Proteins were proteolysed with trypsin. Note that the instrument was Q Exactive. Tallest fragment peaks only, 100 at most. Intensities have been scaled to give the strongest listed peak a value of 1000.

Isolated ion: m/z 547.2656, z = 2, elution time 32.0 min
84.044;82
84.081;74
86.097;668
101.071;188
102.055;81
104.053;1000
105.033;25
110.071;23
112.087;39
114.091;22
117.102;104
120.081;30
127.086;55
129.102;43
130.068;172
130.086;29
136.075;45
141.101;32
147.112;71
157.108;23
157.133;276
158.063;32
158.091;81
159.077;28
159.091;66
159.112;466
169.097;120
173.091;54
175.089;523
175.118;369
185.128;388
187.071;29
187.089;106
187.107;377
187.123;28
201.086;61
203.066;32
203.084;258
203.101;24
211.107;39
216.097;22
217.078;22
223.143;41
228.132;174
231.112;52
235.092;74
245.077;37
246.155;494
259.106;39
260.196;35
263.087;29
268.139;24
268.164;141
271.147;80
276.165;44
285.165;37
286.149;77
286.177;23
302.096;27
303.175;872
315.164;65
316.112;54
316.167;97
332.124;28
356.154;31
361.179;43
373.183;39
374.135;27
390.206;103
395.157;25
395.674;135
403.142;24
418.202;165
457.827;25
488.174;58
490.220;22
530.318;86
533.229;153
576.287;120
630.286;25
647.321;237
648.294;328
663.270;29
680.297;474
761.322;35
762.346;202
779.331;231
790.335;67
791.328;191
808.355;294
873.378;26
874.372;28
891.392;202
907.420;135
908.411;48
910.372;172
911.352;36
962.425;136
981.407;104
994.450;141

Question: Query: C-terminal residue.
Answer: R, arginine.

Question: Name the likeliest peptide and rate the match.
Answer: VSVQFDDQR
Confidence in the match: 0.99

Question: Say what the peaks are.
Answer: y1 (175.118), y2 (303.175), y3 (418.202), y4 (533.229), y5 (680.297), y6 (808.355), y7 (907.420), y8 (994.450), b2 (187.107), b3 (286.177), y1-18 (157.108), y1-17 (158.091), y2-18 (285.165), y2-17 (286.149), y5-17 (663.270), y6-17 (791.328), y6-18^2 (395.674), b2-18 (169.097), b3-18 (268.164), a2 (159.112), int. SVQ (315.164), imm(Q-17) (84.044), imm(Q) (101.071), imm(R-17) (112.087), imm(F) (120.081)
Likely interfering peptide: LAMMTGEDAR/2 at m/z 547.75, with b2 (185.128), y2 (246.155), b3 (316.167), y3 (361.179), y4 (490.220), y6 (648.294), y7 (779.331), y8 (910.372), y9 (981.407)